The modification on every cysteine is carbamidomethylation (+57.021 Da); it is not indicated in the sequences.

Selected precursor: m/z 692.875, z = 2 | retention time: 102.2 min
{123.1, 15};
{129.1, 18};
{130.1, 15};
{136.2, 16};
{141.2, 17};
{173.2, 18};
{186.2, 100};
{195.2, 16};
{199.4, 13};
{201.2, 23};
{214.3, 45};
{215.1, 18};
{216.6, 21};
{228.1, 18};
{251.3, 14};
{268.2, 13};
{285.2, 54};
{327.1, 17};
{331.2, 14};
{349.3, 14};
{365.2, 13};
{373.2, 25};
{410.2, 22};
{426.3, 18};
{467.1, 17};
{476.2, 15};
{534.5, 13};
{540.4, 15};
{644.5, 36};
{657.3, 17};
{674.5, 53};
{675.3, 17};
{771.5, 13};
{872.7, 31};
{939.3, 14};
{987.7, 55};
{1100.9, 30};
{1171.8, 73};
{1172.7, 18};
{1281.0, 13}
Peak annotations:
186.2	a2
214.3	b2
268.2	b3-NH3
285.2	b3
644.5	y5
872.7	y7
987.7	y8
1100.9	y9
1171.8	y10
1172.7	y10 13C
Best candidate: NVALDLDDLLQR
Confidence: fairly high
Mods: none
Molecular formula: C59H101N17O21
Calculated mass: 1383.7358 Da
Backbone bonds with an ion: 5 of 11

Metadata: Proteolysis was carried out with trypsin. MS2 fragmentation method: HCD. Fragment m/z values are accurate only to about 0.5.